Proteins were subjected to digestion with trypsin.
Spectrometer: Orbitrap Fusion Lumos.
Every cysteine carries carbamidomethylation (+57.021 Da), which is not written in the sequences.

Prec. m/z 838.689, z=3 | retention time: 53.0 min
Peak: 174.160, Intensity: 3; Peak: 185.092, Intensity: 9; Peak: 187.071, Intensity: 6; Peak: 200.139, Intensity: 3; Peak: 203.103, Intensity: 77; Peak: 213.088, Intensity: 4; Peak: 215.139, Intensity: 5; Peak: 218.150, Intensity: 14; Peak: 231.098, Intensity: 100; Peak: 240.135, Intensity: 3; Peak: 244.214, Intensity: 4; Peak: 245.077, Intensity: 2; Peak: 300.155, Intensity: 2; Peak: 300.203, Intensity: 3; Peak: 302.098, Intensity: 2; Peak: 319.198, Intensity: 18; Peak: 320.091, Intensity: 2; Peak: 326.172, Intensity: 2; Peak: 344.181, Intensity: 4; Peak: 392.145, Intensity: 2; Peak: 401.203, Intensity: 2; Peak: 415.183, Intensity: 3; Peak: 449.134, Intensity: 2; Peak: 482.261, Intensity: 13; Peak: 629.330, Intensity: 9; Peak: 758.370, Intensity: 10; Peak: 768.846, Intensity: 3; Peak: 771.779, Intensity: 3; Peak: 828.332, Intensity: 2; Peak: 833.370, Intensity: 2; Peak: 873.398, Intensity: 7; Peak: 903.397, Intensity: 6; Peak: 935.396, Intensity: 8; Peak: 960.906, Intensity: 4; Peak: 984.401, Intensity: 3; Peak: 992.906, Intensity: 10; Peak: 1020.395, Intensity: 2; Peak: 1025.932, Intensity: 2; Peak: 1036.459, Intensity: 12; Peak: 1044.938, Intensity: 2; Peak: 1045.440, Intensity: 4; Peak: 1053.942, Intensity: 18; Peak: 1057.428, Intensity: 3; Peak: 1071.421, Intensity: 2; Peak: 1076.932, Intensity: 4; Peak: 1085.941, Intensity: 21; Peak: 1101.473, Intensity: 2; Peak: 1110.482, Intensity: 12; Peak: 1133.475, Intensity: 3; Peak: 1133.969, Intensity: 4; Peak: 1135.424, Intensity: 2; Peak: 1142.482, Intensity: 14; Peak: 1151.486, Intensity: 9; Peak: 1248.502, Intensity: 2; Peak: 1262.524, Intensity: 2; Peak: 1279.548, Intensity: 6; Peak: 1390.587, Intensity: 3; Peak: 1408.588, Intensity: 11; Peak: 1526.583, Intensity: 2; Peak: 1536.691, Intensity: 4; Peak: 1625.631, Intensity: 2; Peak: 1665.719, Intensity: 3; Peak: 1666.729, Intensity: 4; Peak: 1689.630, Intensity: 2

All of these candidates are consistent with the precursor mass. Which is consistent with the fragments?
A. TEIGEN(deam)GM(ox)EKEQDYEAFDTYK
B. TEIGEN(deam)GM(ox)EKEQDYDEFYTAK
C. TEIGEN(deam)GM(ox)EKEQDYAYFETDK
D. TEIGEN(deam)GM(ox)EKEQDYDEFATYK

B, sequence TEIGEN(deam)GM(ox)EKEQDYDEFYTAK. For the b and y ions, the match counts are 17 for A, 22 for B, 17 for C and 20 for D.

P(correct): 99%
Peak annotations:
m/z 187.071: int. GE
m/z 200.139: y2-H2O
m/z 203.103: a2
m/z 213.088: b2-H2O
m/z 218.150: y2
m/z 231.098: b2
m/z 245.077: int. EN(deam)
m/z 300.155: int. EIG
m/z 302.098: int. GEN(deam)
m/z 319.198: y3
m/z 320.091: int. N(deam)GM(ox)
m/z 326.172: b3-H2O
m/z 344.181: b3
m/z 392.145: int. DEF
m/z 401.203: b4
m/z 415.183: int. IGEN(deam)
m/z 449.134: int. EN(deam)GM(ox)
m/z 482.261: y4
m/z 629.330: y5
m/z 758.370: y6
m/z 768.846: y12++
m/z 833.370: y13++
m/z 873.398: y7
m/z 903.397: y15-CH4SO++
m/z 935.396: y15++
m/z 960.906: y16-CH4SO++
m/z 984.401: y16-NH3++
m/z 992.906: y16++
m/z 1036.459: y8
m/z 1053.942: y18-CH4SO++
m/z 1057.428: y17++
m/z 1076.932: y18-H2O++
m/z 1085.941: y18++
m/z 1110.482: y19-CH4SO++
m/z 1133.475: y9-H2O
m/z 1133.969: y19-NH3++
m/z 1142.482: y19++
m/z 1151.486: y9
m/z 1262.524: y10-NH3
m/z 1279.548: y10
m/z 1390.587: y11-H2O
m/z 1408.588: y11
m/z 1536.691: y12
m/z 1665.719: y13
m/z 1666.729: y13 isotope